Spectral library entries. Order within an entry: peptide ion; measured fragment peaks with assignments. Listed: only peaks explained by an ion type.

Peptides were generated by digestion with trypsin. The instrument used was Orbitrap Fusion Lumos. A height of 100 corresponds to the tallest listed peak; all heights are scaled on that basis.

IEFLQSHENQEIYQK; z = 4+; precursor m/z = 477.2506
84.047 26 E-18 immonium
86.096 54 L/I immonium
101.070 19 Q immonium
102.055 19 E immonium
136.076 50 Y immonium
147.118 17 y1
215.132 42 a2
243.136 71 b2
257.167 17 y2-18
258.142 39 y2-17
275.183 19 y2
390.207 35 b3
438.241 100 y3
503.281 22 b4
551.330 36 y4
613.790 25 b10^2+
680.396 17 y5
967.447 20 b8-17
984.487 32 b8
1098.498 18 b9
1226.611 56 b10
1338.662 24 b11-17
1355.639 20 b11
P(correct): 0.99

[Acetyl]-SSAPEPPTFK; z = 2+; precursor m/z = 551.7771
199.072 23 b2-18
270.107 27 b3-18
294.189 12 y2
408.232 24 y7^2+
474.270 11 y4-18
492.273 54 y4
571.305 12 y5-18
589.334 100 y5
718.377 16 y6
815.421 31 y7
P(correct): 0.99

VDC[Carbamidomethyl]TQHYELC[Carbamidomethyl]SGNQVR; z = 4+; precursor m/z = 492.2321
136.075 27 Y immonium
187.108 23 a2
215.103 36 b2
274.197 70 y2
385.233 28 y3-17
402.234 49 y3
499.256 30 y4-17
516.292 100 y4
517.203 26 b8^2+
556.275 25 y5-17
573.306 81 y5
573.767 19 b9^2+
643.305 34 y6-17
660.361 81 y6
820.351 24 y7
1033.387 80 b8
1146.447 30 b9
P(correct): 0.99

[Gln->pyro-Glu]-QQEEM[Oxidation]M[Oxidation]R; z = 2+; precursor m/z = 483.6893
175.111 38 y1
212.105 32 a2
223.061 24 b2-17
240.101 100 b2
258.159 24 y2-64
322.150 46 y2
352.112 35 b3-17
369.125 27 b3
469.189 68 y3
534.232 52 y4-64
580.203 22 y4-18
598.217 51 y4
709.264 30 y5-18
727.270 28 y5
P(correct): 0.99

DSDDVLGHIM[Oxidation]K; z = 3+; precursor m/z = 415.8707
88.041 60 a1
175.075 80 a2
185.055 36 b2-18
203.059 59 b2
294.149 43 y2
300.075 34 b3-18
301.158 33 y5^2+
318.093 50 b3
357.704 63 y6^2+
407.243 27 y3
464.737 27 y8^2+
513.263 30 y9-18^2+
522.277 63 y9^2+
544.284 40 y4
565.794 33 y10^2+
601.315 100 y5
650.395 30 y6-64
714.401 53 y6
928.486 63 y8
1043.527 93 y9
P(correct): 0.99

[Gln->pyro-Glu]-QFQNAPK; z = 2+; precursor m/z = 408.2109
84.042 20 a1
84.082 17 K-17 immonium
101.068 29 Q immonium
120.082 17 F immonium
147.112 23 y1
231.118 100 a2
244.163 100 y2
315.210 21 y3
387.165 34 b3
412.222 25 y4-17
429.246 55 y4
501.199 20 b4
540.276 46 y5-17
557.303 18 y5
P(correct): 0.99